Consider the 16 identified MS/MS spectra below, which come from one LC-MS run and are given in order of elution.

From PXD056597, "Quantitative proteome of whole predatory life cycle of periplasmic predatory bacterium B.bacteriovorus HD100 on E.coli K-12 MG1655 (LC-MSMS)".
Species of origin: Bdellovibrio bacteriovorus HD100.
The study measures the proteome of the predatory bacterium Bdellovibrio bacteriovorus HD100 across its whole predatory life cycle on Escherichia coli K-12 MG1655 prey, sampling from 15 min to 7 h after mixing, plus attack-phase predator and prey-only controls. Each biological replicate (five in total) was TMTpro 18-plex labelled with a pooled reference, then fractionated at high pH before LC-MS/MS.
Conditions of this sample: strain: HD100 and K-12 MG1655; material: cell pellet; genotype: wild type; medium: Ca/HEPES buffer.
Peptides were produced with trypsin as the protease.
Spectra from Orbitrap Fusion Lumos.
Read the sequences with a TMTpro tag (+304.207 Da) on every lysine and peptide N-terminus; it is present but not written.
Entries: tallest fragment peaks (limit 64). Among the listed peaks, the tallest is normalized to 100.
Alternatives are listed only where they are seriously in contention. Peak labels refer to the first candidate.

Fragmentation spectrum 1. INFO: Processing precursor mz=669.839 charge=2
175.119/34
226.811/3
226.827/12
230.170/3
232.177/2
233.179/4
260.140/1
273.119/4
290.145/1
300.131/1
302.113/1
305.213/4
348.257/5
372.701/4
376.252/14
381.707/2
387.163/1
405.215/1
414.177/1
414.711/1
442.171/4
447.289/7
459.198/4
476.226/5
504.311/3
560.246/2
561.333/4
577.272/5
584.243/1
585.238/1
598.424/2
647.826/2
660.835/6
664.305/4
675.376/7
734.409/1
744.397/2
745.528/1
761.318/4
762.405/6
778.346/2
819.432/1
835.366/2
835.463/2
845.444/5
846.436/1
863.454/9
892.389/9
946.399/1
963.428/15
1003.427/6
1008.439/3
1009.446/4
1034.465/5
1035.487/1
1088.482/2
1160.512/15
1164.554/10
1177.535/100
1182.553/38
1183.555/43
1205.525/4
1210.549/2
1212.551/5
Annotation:
y1+ 175.119
y2+ 290.145
y3+ 476.226
y4+ 577.272
y5+ 664.305
y6+ 778.346
y7+ 835.366
y8+ 892.389
y9+ 963.428
b1+ 376.252
b2+ 447.289
b3+ 504.311
b4+ 561.333
b5+ 675.376
b6+ 762.405
b7+ 863.454
b9+ 1164.554
y2-NH3+ 273.119
y3-NH3+ 459.198
y4-NH3+ 560.246
y6-NH3+ 761.318
y9-NH3+ 946.399
b6-H2O+ 744.397
b7-H2O+ 845.444
b7-NH3+ 846.436
a1+ 348.257
a6+ 734.409
a7+ 835.463
p-H2O++ 660.835
internal AGGN 300.131
tag ion 305.213
Proposed sequence: AAGGNSTWDR
Est. probability: 99%

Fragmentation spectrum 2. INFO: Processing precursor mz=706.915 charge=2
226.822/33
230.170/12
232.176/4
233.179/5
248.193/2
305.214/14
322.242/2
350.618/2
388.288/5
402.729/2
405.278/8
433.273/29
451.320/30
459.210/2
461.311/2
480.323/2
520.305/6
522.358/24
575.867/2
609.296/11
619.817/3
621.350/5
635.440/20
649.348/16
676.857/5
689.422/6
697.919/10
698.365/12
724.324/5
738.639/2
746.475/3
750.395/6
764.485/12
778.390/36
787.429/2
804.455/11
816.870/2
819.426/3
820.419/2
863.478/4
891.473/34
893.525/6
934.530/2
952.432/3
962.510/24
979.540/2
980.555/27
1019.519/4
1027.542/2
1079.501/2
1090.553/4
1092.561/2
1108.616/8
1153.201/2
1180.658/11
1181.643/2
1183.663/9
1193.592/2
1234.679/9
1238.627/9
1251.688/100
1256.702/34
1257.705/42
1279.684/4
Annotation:
y1+ 451.320
y2+ 522.358
y3+ 635.440
y4+ 764.485
y5+ 893.525
y6+ 980.555
b1+ 433.273
b2+ 520.305
b3+ 649.348
b4+ 778.390
b5+ 891.473
b6+ 962.510
y4-H2O+ 746.475
a1+ 405.278
a3+ 621.350
a4+ 750.395
a5+ 863.478
internal SEEL 459.210
tag ion 305.214
Proposed sequence: QSEELAK
Est. probability: 99%
Likely co-fragmented peptide: RLDDVYGDR/2 at m/z 706.88, with y5+ 609.296, b3+ 689.422, y6+ 724.324, b4+ 804.455, y8+ 952.432, b8+ 1238.627

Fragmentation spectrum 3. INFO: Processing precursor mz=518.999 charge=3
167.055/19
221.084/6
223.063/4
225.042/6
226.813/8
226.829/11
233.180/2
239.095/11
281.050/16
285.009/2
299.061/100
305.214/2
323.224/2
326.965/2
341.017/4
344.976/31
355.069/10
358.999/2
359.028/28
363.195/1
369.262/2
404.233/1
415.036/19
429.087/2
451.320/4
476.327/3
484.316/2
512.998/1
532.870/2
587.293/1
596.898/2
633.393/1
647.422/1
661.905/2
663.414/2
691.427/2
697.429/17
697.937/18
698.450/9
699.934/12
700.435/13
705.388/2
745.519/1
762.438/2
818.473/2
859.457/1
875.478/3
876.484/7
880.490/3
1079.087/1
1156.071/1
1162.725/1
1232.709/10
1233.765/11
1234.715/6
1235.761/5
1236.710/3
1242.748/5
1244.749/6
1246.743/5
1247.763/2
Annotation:
y3+ 363.195
y6+ 705.388
y7+ 818.473
b1++ 369.262
b3++ 476.327
b4++ 532.870
b5++ 596.898
b6++ 647.422
p-H2O+++ 512.998
tag ion 305.214
Proposed sequence: KLTLQTSR
Est. probability: 90%

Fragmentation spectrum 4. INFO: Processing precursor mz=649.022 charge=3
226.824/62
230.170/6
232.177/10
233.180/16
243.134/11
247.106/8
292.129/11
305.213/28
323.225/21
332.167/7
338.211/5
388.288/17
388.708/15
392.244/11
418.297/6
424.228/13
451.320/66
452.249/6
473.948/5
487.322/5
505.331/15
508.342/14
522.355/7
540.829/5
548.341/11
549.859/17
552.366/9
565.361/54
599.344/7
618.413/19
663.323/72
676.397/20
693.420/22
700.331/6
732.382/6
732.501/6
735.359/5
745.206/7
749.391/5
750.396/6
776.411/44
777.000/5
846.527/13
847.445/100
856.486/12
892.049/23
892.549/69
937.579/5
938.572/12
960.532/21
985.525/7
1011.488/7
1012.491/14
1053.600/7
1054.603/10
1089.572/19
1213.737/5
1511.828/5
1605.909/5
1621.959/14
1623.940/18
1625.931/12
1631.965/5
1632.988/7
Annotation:
y1+ 451.320
y2+ 565.361
y3+ 693.420
y4+ 856.486
y5+ 985.525
b4+ 663.323
b5+ 776.411
b6+ 847.445
b7+ 960.532
b8+ 1089.572
y2-NH3+ 548.341
y3-NH3+ 676.397
internal LE 243.134
internal YQ 292.129
tag ion 305.213
Proposed sequence: GGEDLALEYQNK
Est. probability: 99%

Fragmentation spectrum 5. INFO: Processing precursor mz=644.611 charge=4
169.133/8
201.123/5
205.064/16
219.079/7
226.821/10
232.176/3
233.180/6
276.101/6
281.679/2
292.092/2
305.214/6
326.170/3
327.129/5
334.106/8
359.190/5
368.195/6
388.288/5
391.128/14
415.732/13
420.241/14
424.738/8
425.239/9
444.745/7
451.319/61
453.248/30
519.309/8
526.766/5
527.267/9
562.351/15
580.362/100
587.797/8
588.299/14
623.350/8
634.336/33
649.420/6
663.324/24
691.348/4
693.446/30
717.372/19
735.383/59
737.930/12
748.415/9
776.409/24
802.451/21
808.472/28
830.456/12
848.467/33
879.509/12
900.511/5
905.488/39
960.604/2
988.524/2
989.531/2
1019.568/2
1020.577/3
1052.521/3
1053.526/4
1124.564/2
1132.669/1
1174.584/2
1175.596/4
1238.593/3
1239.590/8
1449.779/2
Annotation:
y1+ 451.319
y3+ 649.420
y6+ 960.604
y11++ 737.930
y12++ 802.451
y14++ 900.511
b1+ 420.241
b4+ 663.324
b5+ 776.409
b3-H2O+ 588.299
a5+ 748.415
internal PVE 326.170
tag ion 305.214
Proposed sequence: DGEGLPVEGTEARPTLPTK
Est. probability: 90%
Likely co-fragmented peptide: DVDTLGM(+15.99)ADIEK/3 at m/z 644.35, with b2+ 519.309, y2+ 580.362, b3+ 634.336, y3+ 693.446, b4+ 735.383, y4+ 808.472, b5+ 848.467, y5+ 879.509, b6+ 905.488, b7+ 1052.521, b9+ 1238.593

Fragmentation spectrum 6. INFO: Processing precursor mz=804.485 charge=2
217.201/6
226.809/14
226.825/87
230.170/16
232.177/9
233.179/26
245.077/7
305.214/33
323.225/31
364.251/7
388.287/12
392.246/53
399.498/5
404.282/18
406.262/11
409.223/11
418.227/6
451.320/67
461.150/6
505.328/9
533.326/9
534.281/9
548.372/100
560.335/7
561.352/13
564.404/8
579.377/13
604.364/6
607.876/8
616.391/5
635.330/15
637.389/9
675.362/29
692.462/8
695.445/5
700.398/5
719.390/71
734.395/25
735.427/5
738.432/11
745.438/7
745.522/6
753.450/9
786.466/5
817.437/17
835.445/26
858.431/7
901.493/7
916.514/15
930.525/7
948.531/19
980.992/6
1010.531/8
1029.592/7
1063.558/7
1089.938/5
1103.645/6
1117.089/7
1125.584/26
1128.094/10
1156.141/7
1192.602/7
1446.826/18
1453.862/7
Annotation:
y1+ 451.320
y2+ 579.377
y3+ 692.462
y6+ 1103.645
b1+ 406.262
b2+ 505.328
b4+ 753.450
b5+ 916.514
b6+ 1029.592
b4-H2O+ 735.427
tag ion 305.214
Proposed sequence: TVTFYIQK
Est. probability: 90%

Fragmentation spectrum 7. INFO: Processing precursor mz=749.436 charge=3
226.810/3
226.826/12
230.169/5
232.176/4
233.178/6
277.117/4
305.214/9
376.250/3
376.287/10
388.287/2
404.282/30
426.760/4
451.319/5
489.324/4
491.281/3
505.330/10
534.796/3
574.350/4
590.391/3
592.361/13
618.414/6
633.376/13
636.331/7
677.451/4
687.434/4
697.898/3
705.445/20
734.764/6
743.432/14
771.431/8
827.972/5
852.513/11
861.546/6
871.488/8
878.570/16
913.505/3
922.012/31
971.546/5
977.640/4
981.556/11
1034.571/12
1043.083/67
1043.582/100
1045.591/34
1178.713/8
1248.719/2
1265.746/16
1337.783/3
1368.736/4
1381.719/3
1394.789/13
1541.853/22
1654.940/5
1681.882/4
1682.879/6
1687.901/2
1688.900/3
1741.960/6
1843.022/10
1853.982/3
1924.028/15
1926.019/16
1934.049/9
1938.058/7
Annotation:
y5+ 878.570
y6+ 977.640
y6++ 489.324
y8+ 1178.713
y9+ 1265.746
y9++ 633.376
y10+ 1394.789
y10++ 697.898
y11+ 1541.853
y11++ 771.431
y12+ 1654.940
y12++ 827.972
y13+ 1741.960
y13++ 871.488
y14+ 1843.022
y14++ 922.012
b1+ 404.282
b2+ 505.330
b3+ 592.361
b4+ 705.445
b5+ 852.513
b6+ 981.556
b10+ 1368.736
y2-NH3+ 590.391
y5-NH3+ 861.546
y9-NH3+ 1248.719
y14-NH3++ 913.505
b3-H2O+ 574.350
b4-H2O+ 687.434
a1+ 376.287
a4+ 677.451
p-H2O+++ 743.432
internal FE 277.117
tag ion 305.214
Proposed sequence: VTSIFESSNVGTLKR
Est. probability: 99%

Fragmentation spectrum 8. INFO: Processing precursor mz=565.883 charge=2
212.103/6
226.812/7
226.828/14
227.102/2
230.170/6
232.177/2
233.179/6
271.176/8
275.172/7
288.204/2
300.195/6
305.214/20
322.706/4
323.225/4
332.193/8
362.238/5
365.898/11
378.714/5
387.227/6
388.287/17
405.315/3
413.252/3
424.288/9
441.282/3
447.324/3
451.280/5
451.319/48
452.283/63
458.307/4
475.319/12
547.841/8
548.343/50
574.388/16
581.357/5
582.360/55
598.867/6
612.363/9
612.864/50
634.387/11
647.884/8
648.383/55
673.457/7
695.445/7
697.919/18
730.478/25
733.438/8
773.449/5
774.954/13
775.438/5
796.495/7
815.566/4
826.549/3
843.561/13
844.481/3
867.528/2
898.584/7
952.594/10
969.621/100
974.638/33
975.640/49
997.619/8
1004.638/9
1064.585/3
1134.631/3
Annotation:
y2+ 288.204
y4+ 458.307
b1+ 362.238
b2+ 475.319
b3+ 574.388
b4+ 673.457
b5+ 730.478
b6+ 843.561
y2-NH3+ 271.176
y4-NH3+ 441.282
a2+ 447.324
a6+ 815.566
tag ion 305.214
Proposed sequence: GIVVGLIR
Est. probability: 90%

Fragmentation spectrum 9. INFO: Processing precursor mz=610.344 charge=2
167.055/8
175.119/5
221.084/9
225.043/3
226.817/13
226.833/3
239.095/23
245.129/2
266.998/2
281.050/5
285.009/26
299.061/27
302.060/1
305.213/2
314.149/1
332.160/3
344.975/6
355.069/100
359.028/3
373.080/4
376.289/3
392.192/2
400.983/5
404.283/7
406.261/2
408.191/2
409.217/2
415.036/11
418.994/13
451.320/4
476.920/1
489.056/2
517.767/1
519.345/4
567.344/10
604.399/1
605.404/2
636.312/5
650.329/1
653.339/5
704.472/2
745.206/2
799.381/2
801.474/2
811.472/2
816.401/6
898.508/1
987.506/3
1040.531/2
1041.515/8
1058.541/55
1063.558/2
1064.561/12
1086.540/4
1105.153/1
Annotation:
y1+ 175.119
y3+ 409.217
y5+ 653.339
y6+ 816.401
b1+ 404.283
b2+ 567.344
b4+ 811.472
b5+ 898.508
y3-NH3+ 392.192
y5-NH3+ 636.312
y6-NH3+ 799.381
a1+ 376.289
tag ion 305.213
Proposed sequence: VYPFSFR
Est. probability: 90%

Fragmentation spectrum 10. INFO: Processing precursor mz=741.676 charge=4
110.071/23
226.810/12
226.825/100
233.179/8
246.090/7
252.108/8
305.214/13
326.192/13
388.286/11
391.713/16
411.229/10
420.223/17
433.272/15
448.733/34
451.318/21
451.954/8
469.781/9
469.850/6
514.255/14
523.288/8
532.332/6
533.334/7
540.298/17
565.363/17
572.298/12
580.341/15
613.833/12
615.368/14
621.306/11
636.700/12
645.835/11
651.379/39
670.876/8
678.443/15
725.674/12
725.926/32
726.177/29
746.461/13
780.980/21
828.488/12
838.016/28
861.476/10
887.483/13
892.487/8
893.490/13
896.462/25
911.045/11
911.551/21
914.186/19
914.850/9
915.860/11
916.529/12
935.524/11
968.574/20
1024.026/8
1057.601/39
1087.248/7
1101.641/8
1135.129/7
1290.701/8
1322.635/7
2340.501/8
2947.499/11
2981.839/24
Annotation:
y4+ 532.332
y7+ 861.476
y9+ 1057.601
y11++ 780.980
y13++ 911.045
b2+ 523.288
b6+ 892.487
b8++ 572.298
b9++ 645.835
b6-CH4SO+ 828.488
p-CH4SO++++ 725.674
Imm-H 110.071
tag ion 305.214
p-CH4SO++++ M+1 725.926
p-CH4SO++++ M+2 726.177
y13++ M+1 911.551
Proposed sequence: AM(+15.99)QLGAHNFIAKPVTVEMILR
Est. probability: 90%
Likely co-fragmented peptide: GAFAMGGM(+15.99)AAFIPSKDEEHNNQVLNK/5 at m/z 741.79, with b2+ 433.272, y1+ 451.318, y2+ 565.363, b3+ 580.341, b4+ 651.379, y3+ 678.443, b7+ 896.462

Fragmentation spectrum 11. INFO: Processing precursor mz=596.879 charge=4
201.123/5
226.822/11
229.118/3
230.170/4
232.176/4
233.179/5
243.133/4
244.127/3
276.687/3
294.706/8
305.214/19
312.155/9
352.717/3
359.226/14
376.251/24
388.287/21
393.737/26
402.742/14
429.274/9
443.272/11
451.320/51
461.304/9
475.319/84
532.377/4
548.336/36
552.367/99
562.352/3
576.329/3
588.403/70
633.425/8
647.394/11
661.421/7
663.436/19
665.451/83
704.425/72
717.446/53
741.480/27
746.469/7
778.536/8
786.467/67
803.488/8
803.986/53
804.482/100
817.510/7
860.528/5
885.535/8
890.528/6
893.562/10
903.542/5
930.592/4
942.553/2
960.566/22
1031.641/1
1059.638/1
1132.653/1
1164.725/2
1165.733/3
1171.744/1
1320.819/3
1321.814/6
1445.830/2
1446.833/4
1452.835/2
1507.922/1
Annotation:
y1+ 451.320
y2+ 552.367
y2++ 276.687
y3+ 665.451
y4+ 778.536
y5+ 893.562
y6++ 663.436
y8++ 741.480
b1+ 376.251
b2+ 475.319
b3+ 588.403
b4+ 717.446
b5+ 804.482
b6+ 903.542
b7+ 960.566
b8+ 1059.638
b9++ 746.469
b10++ 803.986
b11++ 860.528
b5-H2O+ 786.467
b6-H2O+ 885.535
b7-H2O+ 942.553
a8+ 1031.641
internal DI-CO 201.123
internal DI 229.118
internal LE 243.133
internal SVG 244.127
internal VK 532.377
internal KD 548.336
internal KDI 661.421
internal GVKD 704.425
tag ion 305.214
Proposed sequence: AVLESVGVKDILTK
Est. probability: 99%

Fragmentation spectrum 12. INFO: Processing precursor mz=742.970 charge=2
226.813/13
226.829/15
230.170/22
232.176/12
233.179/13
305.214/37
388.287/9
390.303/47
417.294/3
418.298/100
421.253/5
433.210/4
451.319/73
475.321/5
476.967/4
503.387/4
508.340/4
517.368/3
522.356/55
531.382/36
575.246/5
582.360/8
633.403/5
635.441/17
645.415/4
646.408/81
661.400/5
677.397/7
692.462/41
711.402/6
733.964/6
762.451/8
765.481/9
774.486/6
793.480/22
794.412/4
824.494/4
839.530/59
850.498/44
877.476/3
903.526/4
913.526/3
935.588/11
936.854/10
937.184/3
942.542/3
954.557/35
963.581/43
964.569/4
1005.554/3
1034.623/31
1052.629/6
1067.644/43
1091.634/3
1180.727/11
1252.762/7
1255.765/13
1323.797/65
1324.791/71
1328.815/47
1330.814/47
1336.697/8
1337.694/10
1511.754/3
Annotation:
y1+ 451.319
y2+ 522.356
y3+ 635.441
y4+ 692.462
y5+ 839.530
y6+ 954.557
y7+ 1067.644
b1+ 418.298
b2+ 531.382
b3+ 646.408
b4+ 793.480
b5+ 850.498
b6+ 963.581
b7+ 1034.623
a1+ 390.303
a2+ 503.387
a4+ 765.481
a6+ 935.588
p-H2O++ 733.964
internal IDFG 433.210
tag ion 305.214
Proposed sequence: IIDFGIAK
Est. probability: 99%

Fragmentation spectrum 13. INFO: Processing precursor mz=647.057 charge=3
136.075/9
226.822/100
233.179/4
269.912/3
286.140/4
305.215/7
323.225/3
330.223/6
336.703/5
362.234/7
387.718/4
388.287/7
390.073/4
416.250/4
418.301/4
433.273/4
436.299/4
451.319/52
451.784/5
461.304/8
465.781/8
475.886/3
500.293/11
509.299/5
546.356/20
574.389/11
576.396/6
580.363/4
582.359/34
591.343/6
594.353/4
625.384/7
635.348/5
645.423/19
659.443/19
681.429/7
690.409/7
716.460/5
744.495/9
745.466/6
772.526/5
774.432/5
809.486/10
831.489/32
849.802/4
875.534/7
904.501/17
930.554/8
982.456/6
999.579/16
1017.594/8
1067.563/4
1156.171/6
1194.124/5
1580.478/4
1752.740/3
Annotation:
y1+ 451.319
y2+ 582.359
y3+ 681.429
y5+ 809.486
b1+ 362.234
b2+ 433.273
b3+ 546.356
b4+ 659.443
b5+ 716.460
b6+ 831.489
b7+ 930.554
b8+ 1017.594
b8-H2O+ 999.579
internal LGD 286.140
tag ion 305.215
Proposed sequence: GALLGDVSLGAVMK
Est. probability: 99%

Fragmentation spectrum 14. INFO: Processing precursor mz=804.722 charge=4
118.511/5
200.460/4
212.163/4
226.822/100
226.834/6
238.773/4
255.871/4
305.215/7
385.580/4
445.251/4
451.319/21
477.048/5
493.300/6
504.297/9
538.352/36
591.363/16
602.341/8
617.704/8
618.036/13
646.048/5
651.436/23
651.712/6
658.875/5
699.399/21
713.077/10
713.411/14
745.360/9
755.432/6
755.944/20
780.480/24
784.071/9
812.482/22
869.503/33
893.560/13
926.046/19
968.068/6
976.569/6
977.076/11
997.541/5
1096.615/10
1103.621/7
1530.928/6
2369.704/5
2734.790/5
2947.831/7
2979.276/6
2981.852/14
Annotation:
y1+ 451.319
y2+ 538.352
y3+ 651.436
y4+ 780.480
y5+ 893.560
b3++ 493.300
b5++ 591.363
b7++ 699.399
b8++ 755.944
b9++ 812.482
b10++ 869.503
b11++ 926.046
b12++ 976.569
b15-H2O++ 1103.621
tag ion 305.215
b12++ M+1 977.076
Proposed sequence: TKM(+15.99)PVSELLNLTQGSVIELSK
Est. probability: 99%

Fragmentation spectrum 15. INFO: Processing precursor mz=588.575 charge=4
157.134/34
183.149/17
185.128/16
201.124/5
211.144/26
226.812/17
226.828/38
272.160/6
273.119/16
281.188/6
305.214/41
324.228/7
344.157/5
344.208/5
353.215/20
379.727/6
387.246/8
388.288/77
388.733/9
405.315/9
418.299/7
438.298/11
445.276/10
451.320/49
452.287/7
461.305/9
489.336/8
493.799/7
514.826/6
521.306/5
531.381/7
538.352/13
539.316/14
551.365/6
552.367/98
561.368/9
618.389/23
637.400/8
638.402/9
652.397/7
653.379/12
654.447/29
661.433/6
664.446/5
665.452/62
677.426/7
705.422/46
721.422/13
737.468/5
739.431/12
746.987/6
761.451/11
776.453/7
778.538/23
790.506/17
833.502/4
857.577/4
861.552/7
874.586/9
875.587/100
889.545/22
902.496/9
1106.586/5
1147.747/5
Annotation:
y1+ 451.320
y2+ 538.352
y3+ 653.379
b1+ 452.287
b2+ 539.316
b3+ 652.397
b4+ 739.431
b5+ 902.496
b7+ 1106.586
b2-H2O+ 521.306
b4-H2O+ 721.422
tag ion 305.214
Proposed sequence: FSLSYFGPPIGDLDSK
Est. probability: 90%

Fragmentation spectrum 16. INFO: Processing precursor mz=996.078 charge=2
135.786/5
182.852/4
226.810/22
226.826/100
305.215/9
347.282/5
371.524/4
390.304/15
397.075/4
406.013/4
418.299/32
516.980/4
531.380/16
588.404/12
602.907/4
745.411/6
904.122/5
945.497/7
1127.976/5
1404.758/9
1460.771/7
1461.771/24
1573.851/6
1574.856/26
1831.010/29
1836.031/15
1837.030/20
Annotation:
y6+ 745.411
y8+ 945.497
y13+ 1460.771
y14+ 1573.851
b1+ 418.299
b2+ 531.380
b3+ 588.404
a1+ 390.304
tag ion 305.215
Proposed sequence: ILGPFTLAEVTEQLR
Est. probability: 90%